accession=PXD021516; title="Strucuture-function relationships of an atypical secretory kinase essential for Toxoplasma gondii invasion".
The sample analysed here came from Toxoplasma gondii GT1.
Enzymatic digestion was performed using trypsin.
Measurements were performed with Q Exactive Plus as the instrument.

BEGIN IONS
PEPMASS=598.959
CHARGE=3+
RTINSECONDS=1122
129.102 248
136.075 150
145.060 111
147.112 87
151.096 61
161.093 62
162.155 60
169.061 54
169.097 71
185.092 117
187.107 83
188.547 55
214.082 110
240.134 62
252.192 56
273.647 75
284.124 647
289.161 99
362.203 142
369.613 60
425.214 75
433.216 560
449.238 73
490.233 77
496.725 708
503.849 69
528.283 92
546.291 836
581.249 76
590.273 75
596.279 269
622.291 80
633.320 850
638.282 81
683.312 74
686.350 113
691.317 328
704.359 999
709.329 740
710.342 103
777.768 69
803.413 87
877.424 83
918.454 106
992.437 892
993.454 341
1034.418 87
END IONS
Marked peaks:
m/z 129.102: y1-H2O
m/z 147.112: y1
m/z 169.097: internal PA
m/z 185.092: b2
m/z 240.134: internal PAA
m/z 273.647: y5(2+)
m/z 284.124: internal PAD
m/z 362.203: y3
m/z 449.238: y4
m/z 496.725: b11(2+)
m/z 528.283: y5-H2O
m/z 546.291: y5
m/z 633.320: y6
m/z 638.282: b7
m/z 686.350: y7-H2O
m/z 691.317: b8-H2O
m/z 704.359: y7
m/z 709.329: b8
m/z 803.413: y8
m/z 877.424: b10
m/z 918.454: y9
m/z 992.437: b11
Sequences that fit:
  SPAAHSSAPADVASPSSQK (secure)
Formula: C74H119N23O29 | Monoisotopic mass: 1793.8544 Da | Bonds covered: 11 of 18 | Protein match: GYF domain-containing protein (TGGT1_298610, S7ULJ6) | Residues: 85-103 | Species: Toxoplasma gondii | Precursor neutral mass: 1793.855 Da | Order taken from the database: S1-P2, A3-S7, P9-A10, S17-Q18